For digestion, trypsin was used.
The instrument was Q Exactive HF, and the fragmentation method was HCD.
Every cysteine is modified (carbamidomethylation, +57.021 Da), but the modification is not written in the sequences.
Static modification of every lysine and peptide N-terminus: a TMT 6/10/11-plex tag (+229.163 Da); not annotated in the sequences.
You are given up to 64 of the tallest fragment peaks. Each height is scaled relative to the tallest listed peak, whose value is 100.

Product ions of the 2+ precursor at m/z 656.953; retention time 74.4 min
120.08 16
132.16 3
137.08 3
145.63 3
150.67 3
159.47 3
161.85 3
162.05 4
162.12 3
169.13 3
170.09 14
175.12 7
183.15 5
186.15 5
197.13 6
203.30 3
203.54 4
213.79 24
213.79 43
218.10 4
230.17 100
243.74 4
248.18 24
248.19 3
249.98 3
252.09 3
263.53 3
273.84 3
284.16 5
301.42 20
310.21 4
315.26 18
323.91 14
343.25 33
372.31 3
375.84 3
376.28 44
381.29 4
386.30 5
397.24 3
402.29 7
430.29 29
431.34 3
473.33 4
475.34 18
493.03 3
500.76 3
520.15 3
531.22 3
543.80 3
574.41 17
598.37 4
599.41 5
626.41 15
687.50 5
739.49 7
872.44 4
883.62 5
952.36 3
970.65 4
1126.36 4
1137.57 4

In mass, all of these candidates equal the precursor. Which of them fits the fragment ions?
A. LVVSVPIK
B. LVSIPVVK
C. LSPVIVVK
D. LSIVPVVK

LSPVIVVK, choice C. Matched b and y ions: 3 for A, 6 for B, 10 for C and 8 for D.

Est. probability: 0.99
Labelled peaks: whole tag 230.17, int(SPV) 284.16, int(PVI) 310.21, a1 315.26, b1 343.25, y1 376.28, int(SPVI) 397.24, a2 402.29, b2 430.29, y2 475.34, y3 574.41, b4 626.41, y4 687.50, b5 739.49, y6 883.62, y7 970.65